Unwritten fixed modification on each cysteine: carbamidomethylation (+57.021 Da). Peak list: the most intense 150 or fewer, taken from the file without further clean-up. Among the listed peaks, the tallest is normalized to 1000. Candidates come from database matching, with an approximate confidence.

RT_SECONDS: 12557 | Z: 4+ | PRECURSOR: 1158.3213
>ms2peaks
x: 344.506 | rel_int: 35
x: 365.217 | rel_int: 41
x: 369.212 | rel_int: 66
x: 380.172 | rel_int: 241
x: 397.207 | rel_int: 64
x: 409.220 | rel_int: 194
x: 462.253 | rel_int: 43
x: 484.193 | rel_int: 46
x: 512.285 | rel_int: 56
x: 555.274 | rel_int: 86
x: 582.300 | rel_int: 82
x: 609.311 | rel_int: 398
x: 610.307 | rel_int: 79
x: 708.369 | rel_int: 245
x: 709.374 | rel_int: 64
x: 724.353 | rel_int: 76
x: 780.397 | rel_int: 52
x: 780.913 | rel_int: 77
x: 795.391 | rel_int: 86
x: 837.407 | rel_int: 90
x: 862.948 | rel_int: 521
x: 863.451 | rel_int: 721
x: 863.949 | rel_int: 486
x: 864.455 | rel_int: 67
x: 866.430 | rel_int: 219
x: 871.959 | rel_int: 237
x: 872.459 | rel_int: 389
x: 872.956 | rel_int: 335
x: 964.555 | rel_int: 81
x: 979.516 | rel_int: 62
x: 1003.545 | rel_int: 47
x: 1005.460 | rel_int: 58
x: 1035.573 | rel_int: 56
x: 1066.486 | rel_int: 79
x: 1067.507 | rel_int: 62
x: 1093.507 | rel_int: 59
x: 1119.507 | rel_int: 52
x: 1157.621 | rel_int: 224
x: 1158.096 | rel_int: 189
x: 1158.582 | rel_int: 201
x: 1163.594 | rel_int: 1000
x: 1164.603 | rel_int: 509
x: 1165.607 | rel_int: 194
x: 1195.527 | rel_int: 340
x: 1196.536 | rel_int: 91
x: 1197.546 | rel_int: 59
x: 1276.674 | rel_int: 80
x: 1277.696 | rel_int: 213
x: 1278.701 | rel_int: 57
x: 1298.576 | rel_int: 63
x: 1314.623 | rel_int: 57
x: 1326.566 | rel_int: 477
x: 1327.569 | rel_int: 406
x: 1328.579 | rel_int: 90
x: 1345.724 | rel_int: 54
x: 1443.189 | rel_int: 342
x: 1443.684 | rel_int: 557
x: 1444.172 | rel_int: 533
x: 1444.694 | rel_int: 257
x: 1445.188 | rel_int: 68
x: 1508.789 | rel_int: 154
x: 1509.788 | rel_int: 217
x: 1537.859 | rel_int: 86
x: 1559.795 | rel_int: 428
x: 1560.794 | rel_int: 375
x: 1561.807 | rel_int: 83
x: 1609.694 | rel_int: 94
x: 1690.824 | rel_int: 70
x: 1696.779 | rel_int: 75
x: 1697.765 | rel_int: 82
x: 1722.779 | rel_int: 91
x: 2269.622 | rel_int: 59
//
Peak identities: 462.253 y4, 724.353 y6 +DF, 795.391 y7 +A, 866.430 y8 +A, 979.516 y9 +L, 1163.594 y11 +PS, 582.300 y11++, 1276.674 y12 +L, 1559.795 y15 +PAD, 780.397 y15++, 1690.824 y16 +M, 872.459 b14++, 837.407 y16-NH3++, 863.451 b14-H2O++, 369.212 internal PSLA, 397.207 internal PADL, 555.274 internal PSLAAD, 863.949 b14-H2O++ iso1, 864.455 b14-H2O++ iso2, 872.956 b14++ iso1, 1164.603 y11 iso1, 1165.607 y11 iso2, 1560.794 y15 iso1, 1561.807 y15 iso2
Interpretation: KLKECCEKPLLEKSHCIAEVENDEMPADLPSLAADFVESK, 0.90
Mods: only the fixed ones
Molecular formula: C198H321N51O68S4
Calculated monoisotopic mass: 4629.2111 Da
Error: +9.7 ppm
Intensity explained: 42%
Source protein: Albumin (ALB, P02768)
Residues: 298-337
Observed mass: 4629.256 Da

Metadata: This one is from Homo sapiens. The sample: material: colon mucosa biopsy; clinical group: rheumatoid arthritis, gastrointestinal healthy; method: label-free LC-MS/MS, Q Exactive Plus, positive DDA. Ions fragmented via HCD.